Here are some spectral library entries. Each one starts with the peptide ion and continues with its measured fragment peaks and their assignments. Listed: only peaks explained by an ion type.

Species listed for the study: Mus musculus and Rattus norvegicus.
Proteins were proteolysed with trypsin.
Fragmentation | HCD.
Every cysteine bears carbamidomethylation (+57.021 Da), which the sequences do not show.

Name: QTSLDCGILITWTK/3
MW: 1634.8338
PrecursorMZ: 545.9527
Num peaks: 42
101.071 88 a1
116.071 82 y2-NH3++
129.102 261 y1-H2O
130.086 101 y1-NH3
133.043 151 C(cam) immonium
143.118 184 internal-GI-CO
147.113 233 y1
159.091 376 W immonium
171.112 82 internal-GI
173.129 79 internal-SL-CO
187.144 81 internal-IT-CO
199.180 368 internal-IL-CO
201.123 73 internal-SL
215.139 118 internal-IT
227.175 203 internal-IL
230.113 87 b2
230.150 107 y2-H2O
248.160 551 y2
260.140 154 internal-TW-CO
276.064 77 internal-DC
288.134 248 internal-TW
299.135 107 b3-H2O
316.149 69 internal-SLD
328.224 146 internal-LIT
331.143 73 internal-CGI
412.218 98 b4-H2O
413.205 74 b4-NH3
430.229 107 b4
434.239 436 y3
527.245 150 b5-H2O
528.234 138 b5-NH3
535.287 932 y4
630.362 73 y5-H2O
648.370 827 y5
744.298 370 b7-H2O
745.292 166 b7-H2O isotope
761.454 999 y6
762.304 292 b7
857.379 105 b8-H2O
874.532 81 y7
875.389 93 b8
931.557 68 y8
Conf.: confident, 99%